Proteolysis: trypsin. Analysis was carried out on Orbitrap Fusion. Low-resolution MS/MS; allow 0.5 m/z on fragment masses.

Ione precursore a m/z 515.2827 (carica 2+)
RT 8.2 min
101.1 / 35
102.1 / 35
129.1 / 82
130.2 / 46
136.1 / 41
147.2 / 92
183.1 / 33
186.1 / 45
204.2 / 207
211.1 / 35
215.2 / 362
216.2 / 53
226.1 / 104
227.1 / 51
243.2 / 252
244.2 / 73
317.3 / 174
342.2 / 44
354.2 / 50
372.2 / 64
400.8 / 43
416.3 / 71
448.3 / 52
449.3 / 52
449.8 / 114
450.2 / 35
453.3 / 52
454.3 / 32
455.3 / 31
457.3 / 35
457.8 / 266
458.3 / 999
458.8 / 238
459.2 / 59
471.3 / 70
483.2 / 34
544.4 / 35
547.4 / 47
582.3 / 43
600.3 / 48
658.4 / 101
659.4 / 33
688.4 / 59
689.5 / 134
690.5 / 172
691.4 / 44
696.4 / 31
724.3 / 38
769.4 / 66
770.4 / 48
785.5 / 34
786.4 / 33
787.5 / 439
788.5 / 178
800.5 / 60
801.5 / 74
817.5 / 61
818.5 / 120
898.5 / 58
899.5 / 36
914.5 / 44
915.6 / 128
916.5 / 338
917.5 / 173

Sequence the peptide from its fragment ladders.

For the precursor at m/z 515.2827 in charge state 2+, the neutral mass is 1028.551 Da.

The y series goes from the C-terminus, and its starting value is water plus a proton (19.018):
y1 147.2: +128.2 = K/Q
y2 204.2: +57.0 = G
y3 317.3: +113.1 = L/I
y4 416.3: +99.0 = V
y5 544.4: +128.1 = K/Q
y6 658.4: +114.0 = N
y7 787.5: +129.1 = E
y8 916.5: +129.0 = E
From the end of the y ladder to the whole peptide (MH+): 113.1 = L/I

b ladder, starting at 1.007 for a proton, read from the N-terminus:
b2 243.2: +242.2 = a gap that could be E + L/I, or K/Q + N
b3 372.2: +129.0 = E

The sequence assigned to this spectrum is IEENQVIGK, and its computed mass is 1028.550 Da. Telling L from I or K from Q takes more than these masses.

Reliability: 0.99
Peak assignments:
129.1 y1-H2O
147.2 y1
204.2 y2
215.2 a2
226.1 b2-NH3
243.2 b2
317.3 y3
354.2 b3-H2O
372.2 b3
416.3 y4
449.8 y8-H2O++
458.3 a4 or y8++
544.4 y5
658.4 y6
659.4 y6 M+1
696.4 b6-NH3
769.4 y7-H2O
787.5 y7
788.5 y7 M+1
898.5 y8-H2O
916.5 y8
917.5 y8 M+1